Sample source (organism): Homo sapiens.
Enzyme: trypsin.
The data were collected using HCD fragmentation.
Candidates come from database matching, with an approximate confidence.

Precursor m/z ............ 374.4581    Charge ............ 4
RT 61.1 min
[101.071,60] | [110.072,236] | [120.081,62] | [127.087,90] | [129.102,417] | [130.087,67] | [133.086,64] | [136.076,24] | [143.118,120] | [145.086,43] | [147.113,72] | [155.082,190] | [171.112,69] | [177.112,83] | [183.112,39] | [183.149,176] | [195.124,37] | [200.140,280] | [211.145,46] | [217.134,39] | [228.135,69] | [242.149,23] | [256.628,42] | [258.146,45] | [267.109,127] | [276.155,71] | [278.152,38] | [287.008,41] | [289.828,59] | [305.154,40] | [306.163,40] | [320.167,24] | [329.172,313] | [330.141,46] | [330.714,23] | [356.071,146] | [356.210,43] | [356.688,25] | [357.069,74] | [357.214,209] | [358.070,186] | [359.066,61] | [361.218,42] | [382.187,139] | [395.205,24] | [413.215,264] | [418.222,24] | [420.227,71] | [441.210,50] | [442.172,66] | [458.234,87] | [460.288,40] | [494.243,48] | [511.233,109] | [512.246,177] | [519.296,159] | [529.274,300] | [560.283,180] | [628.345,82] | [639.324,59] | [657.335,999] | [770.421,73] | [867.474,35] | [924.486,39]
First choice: VAKGSQGPLPFHEK
Assignment confidence: 99%
PTMs: none | Precursor error: +2.8 ppm | Taxon: Homo sapiens | Order taken from the database: V1-A2, K3-Q6
Labelled peaks: 101.071 [imm(Q)] | 110.072 [imm(H)] | 120.081 [imm(F)] | 127.087 [int. GP-CO] | 129.102 [y1-H2O] | 130.087 [y1-NH3] | 143.118 [a2] | 147.113 [y1] | 155.082 [int. GP] | 171.112 [b2] | 183.149 [int. PL-CO] | 200.140 [int. AK] | 211.145 [int. PL] | 258.146 [y2-H2O] | 267.109 [int. HE] | 276.155 [y2] | 289.828 [y7+++] | 306.163 [b7-NH3++] | 320.167 [y5-H2O++] | 329.172 [y5++] | 330.141 [int. GSQG] | 382.187 [int. PFH] | 395.205 [y3-H2O] | 413.215 [y3] | 511.233 [int. PFHE] | 560.283 [y4] | 628.345 [b7] | 639.324 [y5-H2O] | 657.335 [y5] | 770.421 [y6] | 867.474 [y7] | 924.486 [y8]